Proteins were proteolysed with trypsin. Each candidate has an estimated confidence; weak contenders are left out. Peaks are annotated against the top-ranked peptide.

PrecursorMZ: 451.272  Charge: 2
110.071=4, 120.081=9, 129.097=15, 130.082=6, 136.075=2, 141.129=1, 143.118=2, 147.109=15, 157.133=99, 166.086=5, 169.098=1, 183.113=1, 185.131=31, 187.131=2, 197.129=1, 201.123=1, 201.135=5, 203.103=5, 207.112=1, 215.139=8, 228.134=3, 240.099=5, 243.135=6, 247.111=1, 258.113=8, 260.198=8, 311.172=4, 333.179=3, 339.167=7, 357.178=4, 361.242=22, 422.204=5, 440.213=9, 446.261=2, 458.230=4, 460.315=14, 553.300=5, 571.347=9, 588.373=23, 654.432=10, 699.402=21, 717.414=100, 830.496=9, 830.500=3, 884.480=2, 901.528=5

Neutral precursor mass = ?
It is 900.529 Da, since (m/z − 1.00728) × 2 gives that value.

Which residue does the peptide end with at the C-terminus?
Lysine, K.

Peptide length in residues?
8 amino acid residues.

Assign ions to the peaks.
- 260.198: y2
- 361.242: y3
- 460.315: y4
- 588.373: y5
- 717.414: y6
- 830.500: y7
- 185.131: b2
- 571.347: y5-NH3
- 699.402: y6-H2O
- 157.133: a2
- 183.113: int(VT-H2O)
- 197.129: int(TL-H2O)
- 201.123: int(VT)
- 215.139: int(TL)
- 228.134: int(QV)
- 243.135: int(LE)
- 339.167: int(EQV-H2O)
- 357.178: int(EQV)
- 458.230: int(EQVT)

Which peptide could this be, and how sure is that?
ALEQVTLK
ID confidence: 0.99
Close rivals: none in contention

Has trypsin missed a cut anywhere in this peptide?
The peptide contains none.

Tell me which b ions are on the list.
b2.

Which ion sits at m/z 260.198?
The ion y2 accounts for m/z 260.198: the last 2 residues (LK), charge 1+.